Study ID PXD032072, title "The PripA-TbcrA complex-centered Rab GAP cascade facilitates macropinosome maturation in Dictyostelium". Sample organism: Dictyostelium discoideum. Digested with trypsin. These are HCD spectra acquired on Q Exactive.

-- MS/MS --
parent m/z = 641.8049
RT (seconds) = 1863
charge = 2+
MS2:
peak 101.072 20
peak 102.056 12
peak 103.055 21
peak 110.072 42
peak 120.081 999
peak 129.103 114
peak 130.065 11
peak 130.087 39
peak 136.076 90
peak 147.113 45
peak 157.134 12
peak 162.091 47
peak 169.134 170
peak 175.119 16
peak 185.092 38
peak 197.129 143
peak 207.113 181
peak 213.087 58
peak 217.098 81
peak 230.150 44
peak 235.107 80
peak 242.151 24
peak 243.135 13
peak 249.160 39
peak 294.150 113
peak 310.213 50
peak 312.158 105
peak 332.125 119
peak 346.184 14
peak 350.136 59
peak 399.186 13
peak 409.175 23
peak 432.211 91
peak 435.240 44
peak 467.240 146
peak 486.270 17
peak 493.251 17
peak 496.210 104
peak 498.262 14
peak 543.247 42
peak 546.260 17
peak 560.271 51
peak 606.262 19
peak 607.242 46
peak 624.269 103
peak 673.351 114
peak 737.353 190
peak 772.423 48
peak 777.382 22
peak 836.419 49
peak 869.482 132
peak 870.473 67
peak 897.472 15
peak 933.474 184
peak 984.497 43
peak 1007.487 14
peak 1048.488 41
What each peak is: 147.113 [y1 +K], 294.150 [y2 +M(ox)], 409.175 [y3 +D], 496.210 [y4 +S], 624.269 [y5 +Q], 737.353 [y6 +I], 836.419 [y7 +V], 933.474 [y8 +P], 467.240 [y8++], 1048.488 [y9 +D], 235.107 [b2 +FS], 350.136 [b3 +D], 546.260 [b5 +PV], 129.103 [y1-H2O], 130.087 [y1-NH3], 230.150 [y2-CH4SO], 432.211 [y4-CH4SO], 560.271 [y5-CH4SO], 606.262 [y5-H2O], 607.242 [y5-NH3], 673.351 [y6-CH4SO], 772.423 [y7-CH4SO], 435.240 [y8-CH4SO++], 984.497 [y9-CH4SO], 217.098 [b2-H2O], 332.125 [b3-H2O], 207.113 [a2], 169.134 [internal PV-CO], 185.092 [internal DP-CO], 197.129 [internal PV], 213.087 [internal DP], 242.151 [internal IQ], 310.213 [internal PVI], 312.158 [internal DPV], 399.186 [internal SDPV], 101.072 [Q immonium], 120.081 [F immonium]
First choice: FSDPVIQSDM(ox)K
Match probability: 99%
Mods: oxidation on M10
Elemental formula: C55H87N13O20S
Calculated monoisotopic mass: 1281.5911 Da
Intensity explained: 85%
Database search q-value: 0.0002
Source protein: Heat shock cognate 70 kDa protein 2 (hspE-1, Q557E0)
Residues: 76-86